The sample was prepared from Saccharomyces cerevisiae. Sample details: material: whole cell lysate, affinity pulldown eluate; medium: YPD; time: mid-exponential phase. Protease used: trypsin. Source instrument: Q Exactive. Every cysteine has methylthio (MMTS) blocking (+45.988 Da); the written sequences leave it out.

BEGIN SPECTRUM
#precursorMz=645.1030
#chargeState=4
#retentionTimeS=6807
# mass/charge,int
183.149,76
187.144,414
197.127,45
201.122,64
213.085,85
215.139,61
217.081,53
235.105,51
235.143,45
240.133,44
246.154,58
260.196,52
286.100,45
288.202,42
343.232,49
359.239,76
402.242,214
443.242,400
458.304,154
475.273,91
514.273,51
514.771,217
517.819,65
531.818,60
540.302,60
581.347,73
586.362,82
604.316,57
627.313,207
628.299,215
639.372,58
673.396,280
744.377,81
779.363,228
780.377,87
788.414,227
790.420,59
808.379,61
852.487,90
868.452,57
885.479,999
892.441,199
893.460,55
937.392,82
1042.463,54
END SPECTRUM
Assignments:
201.122,int. VT
213.085,int. PD
217.081,int. TD
240.133,b2-H2O
246.154,y2
359.239,y3
443.242,y8++
458.304,y4
475.273,b9++
531.818,b10++
581.347,b11++
586.362,y5
673.396,y6
788.414,y7
790.420,b15++
852.487,b8
868.452,y8-NH3
885.479,y8
What it could be:
1) KEAKPALNPIVTDSDLPDSQVLAR [confident, 99%]
Modified residues: none; Chemical formula: C112H189N31O38; Calculated mass: 2576.3810 Da; Bonds covered: 12 of 23; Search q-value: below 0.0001; Observed mass: 2576.383 Da
Likely co-fragmented peptide: GLHLNEDIYAGM(ox)NAMLR/3 at m/z 645.31, with y2 288.202, y5 604.316, b7 779.363, y7 808.379, b8 892.441